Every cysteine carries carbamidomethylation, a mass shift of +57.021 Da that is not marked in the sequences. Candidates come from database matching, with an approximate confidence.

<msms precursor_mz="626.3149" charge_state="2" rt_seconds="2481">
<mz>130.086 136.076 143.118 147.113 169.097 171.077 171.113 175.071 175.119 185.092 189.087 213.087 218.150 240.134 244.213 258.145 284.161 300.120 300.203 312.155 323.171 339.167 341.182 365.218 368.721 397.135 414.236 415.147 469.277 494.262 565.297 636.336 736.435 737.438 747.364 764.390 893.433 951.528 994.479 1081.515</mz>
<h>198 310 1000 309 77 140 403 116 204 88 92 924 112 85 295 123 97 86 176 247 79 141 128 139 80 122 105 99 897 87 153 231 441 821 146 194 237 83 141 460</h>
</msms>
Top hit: AVSTEQAAEFAK [99%]
Modified residues: none
Molecular formula: C54H86N14O20
Bonds covered: 10 of 11
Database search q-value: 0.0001
Species: Entamoeba histolytica
Precursor neutral mass: 1250.615 Da
Annotated peaks: 130.09 y1-NH3; 143.12 a2; 147.11 y1; 171.08 internal ST-H2O; 171.11 b2; 189.09 internal ST; 218.15 y2; 240.13 b3-H2O; 258.15 b3; 341.18 b4-H2O; 365.22 y3; 494.26 y4; 565.30 y5; 636.34 y6; 747.36 y7-NH3; 764.39 y7; 893.43 y8; 994.48 y9; 1081.52 y10
Probably co-isolated: DSPDVPAVPPQK/2 at m/z 625.32, with 300.12 b3; 415.15 b4; 469.28 y4; 736.44 y7

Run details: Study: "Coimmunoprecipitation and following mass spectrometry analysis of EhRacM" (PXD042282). The sample originates from Entamoeba histolytica HM-1:IMSS. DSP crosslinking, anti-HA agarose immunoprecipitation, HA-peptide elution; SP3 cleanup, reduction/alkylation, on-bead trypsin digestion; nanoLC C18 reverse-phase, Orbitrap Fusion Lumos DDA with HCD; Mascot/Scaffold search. The sample: strain: HM-1:IMSS; material: trophozoites; genotype: HA-EhRacM overexpression; treatment: DSP crosslinking; medium: BIS medium; extract: anti-HA co-immunoprecipitation eluate. The protease used was trypsin. Instrument for these spectra: Orbitrap Fusion Lumos.